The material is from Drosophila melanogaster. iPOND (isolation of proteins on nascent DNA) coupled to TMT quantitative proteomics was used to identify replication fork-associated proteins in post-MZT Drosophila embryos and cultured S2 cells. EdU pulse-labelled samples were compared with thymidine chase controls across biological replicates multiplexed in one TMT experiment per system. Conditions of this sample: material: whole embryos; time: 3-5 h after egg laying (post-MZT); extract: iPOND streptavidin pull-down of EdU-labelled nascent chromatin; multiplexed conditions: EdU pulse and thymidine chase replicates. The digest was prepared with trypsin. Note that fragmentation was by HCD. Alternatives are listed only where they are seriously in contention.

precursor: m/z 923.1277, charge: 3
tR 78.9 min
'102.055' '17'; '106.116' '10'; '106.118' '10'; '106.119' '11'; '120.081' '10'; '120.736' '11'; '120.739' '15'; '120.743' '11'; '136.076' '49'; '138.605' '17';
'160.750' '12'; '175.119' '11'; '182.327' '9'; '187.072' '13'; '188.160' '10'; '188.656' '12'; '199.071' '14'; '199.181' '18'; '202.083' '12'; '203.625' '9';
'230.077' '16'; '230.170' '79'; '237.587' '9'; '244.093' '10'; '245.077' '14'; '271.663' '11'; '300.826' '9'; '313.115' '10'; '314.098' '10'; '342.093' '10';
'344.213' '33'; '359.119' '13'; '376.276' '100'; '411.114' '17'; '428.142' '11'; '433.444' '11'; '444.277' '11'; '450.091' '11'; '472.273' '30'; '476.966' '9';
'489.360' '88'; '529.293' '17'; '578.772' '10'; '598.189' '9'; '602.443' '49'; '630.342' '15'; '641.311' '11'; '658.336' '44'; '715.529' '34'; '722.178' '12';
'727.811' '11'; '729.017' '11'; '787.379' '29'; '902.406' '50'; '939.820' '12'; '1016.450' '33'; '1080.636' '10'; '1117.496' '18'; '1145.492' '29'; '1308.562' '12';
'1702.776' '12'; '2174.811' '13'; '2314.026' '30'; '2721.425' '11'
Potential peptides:
* [+229.1629]-NQGEEDNEYGESNDEILIIK[+229.1629]	very strong
Molecular formula: C112[13C]8H189N27[15N]2O45
Calculated monoisotopic mass: 2766.3601 Da
Mass error: +0.4 ppm
Bond coverage: 13 of 19
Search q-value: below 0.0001
Order not shown by the fragments: G10-I16
Annotation: imm. E 102.055, imm. Y 136.076, GE internal 187.072, SN internal 202.083, DN internal 230.077, intact tag 230.170, NE internal 244.093, ED internal 245.077, b1 344.213, EDN internal 359.119, y1 376.276, a2 444.277, b2 472.273, y2 489.360, b3 529.293, y3 602.443, a4 630.342, b4-17 641.311, b4 658.336, y4 715.529, b5 787.379, b6 902.406, b7 1016.450, a8 1117.496, b8 1145.492, b9 1308.562